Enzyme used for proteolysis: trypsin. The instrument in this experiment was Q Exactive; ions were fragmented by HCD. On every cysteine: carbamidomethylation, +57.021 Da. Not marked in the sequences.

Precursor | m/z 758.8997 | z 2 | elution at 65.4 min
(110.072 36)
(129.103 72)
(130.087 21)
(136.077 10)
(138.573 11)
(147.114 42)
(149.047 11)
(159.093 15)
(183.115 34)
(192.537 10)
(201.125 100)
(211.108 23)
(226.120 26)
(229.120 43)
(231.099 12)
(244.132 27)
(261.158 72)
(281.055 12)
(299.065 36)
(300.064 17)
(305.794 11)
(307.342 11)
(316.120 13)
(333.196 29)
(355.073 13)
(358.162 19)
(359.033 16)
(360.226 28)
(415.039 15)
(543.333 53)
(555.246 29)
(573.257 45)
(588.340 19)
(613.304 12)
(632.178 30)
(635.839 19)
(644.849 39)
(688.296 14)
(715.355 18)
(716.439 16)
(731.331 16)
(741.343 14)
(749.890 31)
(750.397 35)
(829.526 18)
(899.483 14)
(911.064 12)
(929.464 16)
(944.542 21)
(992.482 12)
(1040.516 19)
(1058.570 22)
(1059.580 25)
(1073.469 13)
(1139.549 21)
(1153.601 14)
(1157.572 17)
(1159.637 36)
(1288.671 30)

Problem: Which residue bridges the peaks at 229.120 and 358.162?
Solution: The separation is 129.042, consistent with glutamine (Q) with deamidation at residue mass 129.043.

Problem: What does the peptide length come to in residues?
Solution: It contains 13 residues.

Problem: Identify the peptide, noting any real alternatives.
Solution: EVQ(+0.98)TNDLKEVVNK
Confidence: almost certain

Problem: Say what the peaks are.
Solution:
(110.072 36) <?>
(129.103 72) <y1-H2O>
(130.087 21) <y1-NH3>
(136.077 10) <?>
(138.573 11) <?>
(147.114 42) <y1>
(149.047 11) <?>
(159.093 15) <?>
(183.115 34) <?>
(192.537 10) <?>
(201.125 100) <a2>
(211.108 23) <b2-H2O>
(226.120 26) <?>
(229.120 43) <b2>
(231.099 12) <int(Q(+0.98)T)>
(244.132 27) <y2-NH3>
(261.158 72) <y2>
(281.055 12) <?>
(299.065 36) <?>
(300.064 17) <?>
(305.794 11) <?>
(307.342 11) <?>
(316.120 13) <?>
(333.196 29) <?>
(355.073 13) <?>
(358.162 19) <b3>
(359.033 16) <?>
(360.226 28) <y3>
(415.039 15) <?>
(543.333 53) <?>
(555.246 29) <b5-H2O>
(573.257 45) <b5>
(588.340 19) <y5>
(613.304 12) <?>
(632.178 30) <?>
(635.839 19) <y11-H2O^2>
(644.849 39) <y11^2>
(688.296 14) <b6>
(715.355 18) <?>
(716.439 16) <y6>
(731.331 16) <?>
(741.343 14) <?>
(749.890 31) <precursor-H2O^2>
(750.397 35) <precursor-NH3^2>
(829.526 18) <y7>
(899.483 14) <?>
(911.064 12) <?>
(929.464 16) <b8>
(944.542 21) <y8>
(992.482 12) <?>
(1040.516 19) <b9-H2O>
(1058.570 22) <?>
(1059.580 25) <?>
(1073.469 13) <?>
(1139.549 21) <b10-H2O>
(1153.601 14) <?>
(1157.572 17) <b10>
(1159.637 36) <y10>
(1288.671 30) <y11>